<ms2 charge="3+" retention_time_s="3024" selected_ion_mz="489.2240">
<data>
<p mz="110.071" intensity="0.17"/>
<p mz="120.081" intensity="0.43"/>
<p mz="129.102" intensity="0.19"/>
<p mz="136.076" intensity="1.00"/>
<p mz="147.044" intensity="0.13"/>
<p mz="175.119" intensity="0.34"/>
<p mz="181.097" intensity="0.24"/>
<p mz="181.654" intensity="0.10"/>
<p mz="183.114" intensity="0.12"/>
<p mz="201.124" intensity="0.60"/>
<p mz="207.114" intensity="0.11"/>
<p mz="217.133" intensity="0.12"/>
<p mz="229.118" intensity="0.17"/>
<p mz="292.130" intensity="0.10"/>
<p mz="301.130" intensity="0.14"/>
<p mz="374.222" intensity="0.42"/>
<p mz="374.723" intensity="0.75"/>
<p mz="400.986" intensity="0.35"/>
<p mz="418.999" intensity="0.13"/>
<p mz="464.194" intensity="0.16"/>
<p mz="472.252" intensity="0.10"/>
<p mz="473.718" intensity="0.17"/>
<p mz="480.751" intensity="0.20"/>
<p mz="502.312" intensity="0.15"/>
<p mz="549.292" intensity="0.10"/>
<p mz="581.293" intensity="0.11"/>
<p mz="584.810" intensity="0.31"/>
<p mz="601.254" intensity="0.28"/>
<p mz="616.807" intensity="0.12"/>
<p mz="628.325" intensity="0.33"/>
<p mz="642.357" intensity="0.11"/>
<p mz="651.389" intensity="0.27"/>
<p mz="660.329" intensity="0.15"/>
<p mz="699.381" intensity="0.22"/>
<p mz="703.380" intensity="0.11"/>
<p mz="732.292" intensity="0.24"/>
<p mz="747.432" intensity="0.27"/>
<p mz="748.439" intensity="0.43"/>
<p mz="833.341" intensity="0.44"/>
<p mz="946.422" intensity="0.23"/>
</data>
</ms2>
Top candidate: YQEVITMHEC[+57.0215]R
Estimated probability: 99%
Mods: carbamidomethylation on C10
Precursor error: +0.8 ppm
Backbone bonds with an ion: 7 of 10
From protein: VWA domain-containing protein (Rv2425c, P71923)
Precursor neutral mass: 1464.650 Da
Order not fixed by the main ion series: Y1-Q2, E3-V4, E9-C10
Ion assignments: 110.071 (imm. H), 136.076 (imm. Y), 175.119 (y1), 292.130 (b2), 301.130 (y4^2), 464.194 (y3), 473.718 (y7^2), 601.254 (y4), 732.292 (y5), 833.341 (y6), 946.422 (y7)

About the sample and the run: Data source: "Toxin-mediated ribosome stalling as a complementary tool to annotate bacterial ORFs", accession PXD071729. Sample organism: Mycobacterium tuberculosis H37Rv. Protease for the digest: trypsin. These spectra were measured on Orbitrap Eclipse.